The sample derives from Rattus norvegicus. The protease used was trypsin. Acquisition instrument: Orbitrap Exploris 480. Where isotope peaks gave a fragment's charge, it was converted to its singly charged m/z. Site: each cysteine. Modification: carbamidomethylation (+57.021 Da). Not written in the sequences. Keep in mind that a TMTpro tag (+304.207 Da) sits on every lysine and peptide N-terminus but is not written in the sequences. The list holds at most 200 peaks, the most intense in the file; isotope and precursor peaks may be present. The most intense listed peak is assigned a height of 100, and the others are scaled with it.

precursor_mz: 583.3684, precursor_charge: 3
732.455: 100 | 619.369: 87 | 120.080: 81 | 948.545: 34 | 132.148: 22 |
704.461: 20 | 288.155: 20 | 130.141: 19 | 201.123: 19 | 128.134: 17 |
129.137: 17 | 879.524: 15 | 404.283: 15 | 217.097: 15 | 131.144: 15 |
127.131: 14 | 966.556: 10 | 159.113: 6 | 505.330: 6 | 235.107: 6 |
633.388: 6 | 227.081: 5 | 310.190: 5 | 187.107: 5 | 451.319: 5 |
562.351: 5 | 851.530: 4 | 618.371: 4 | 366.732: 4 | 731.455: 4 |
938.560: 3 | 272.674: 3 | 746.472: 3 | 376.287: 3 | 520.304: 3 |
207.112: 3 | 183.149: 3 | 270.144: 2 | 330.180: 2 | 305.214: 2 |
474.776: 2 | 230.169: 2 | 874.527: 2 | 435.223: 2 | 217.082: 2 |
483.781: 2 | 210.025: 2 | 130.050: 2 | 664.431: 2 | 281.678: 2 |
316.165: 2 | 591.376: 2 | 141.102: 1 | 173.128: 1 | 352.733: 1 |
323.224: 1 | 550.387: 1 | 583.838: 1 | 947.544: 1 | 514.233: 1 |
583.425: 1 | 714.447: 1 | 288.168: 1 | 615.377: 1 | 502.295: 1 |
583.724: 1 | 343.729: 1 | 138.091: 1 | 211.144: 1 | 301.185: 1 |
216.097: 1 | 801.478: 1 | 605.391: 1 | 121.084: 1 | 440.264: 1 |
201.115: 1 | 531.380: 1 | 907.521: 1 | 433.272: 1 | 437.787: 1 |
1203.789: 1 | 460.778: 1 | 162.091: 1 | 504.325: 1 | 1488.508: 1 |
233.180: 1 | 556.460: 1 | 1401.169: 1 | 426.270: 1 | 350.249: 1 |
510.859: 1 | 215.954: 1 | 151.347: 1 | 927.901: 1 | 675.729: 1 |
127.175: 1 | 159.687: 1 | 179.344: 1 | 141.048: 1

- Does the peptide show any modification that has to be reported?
  Yes. To be listed: oxidation on M5.

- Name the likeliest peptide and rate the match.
  VTGGM(ox)KVK, near certain

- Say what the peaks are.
  127.131: reporter
128.134: reporter
129.137: reporter
130.141: reporter
131.144: reporter
132.148: reporter
216.097: int. TGG
305.214: whole tag
376.287: a(1)
404.283: b(1)
451.319: y(1)
505.330: b(2)
550.387: y(2)
562.351: b(3)
591.376: a(4)
619.369: b(4)

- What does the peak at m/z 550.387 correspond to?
  The identity of the m/z 550.387 peak is y(2): the last 2 residues (VK), charge 1+.

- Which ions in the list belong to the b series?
  b1, b2, b3 and b4.

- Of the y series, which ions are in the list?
  y1 and y2.